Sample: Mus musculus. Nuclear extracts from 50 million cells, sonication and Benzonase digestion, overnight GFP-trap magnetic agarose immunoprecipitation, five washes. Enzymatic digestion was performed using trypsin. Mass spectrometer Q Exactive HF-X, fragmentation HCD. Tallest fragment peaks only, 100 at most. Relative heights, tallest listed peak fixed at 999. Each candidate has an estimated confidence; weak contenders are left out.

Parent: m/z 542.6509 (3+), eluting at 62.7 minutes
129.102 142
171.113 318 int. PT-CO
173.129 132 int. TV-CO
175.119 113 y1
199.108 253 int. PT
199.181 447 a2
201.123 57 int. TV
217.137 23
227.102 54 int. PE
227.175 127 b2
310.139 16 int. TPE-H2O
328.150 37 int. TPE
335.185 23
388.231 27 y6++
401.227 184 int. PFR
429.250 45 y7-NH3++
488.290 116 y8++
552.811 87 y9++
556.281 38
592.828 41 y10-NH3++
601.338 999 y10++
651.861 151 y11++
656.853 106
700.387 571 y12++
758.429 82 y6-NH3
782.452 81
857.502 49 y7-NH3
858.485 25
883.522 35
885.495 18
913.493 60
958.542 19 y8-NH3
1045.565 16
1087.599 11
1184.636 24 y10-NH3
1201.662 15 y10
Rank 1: ILPTPETVPFRLSR
P(correct): 99%
Other candidates: none
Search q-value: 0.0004 | Neutral mass: 1624.931 Da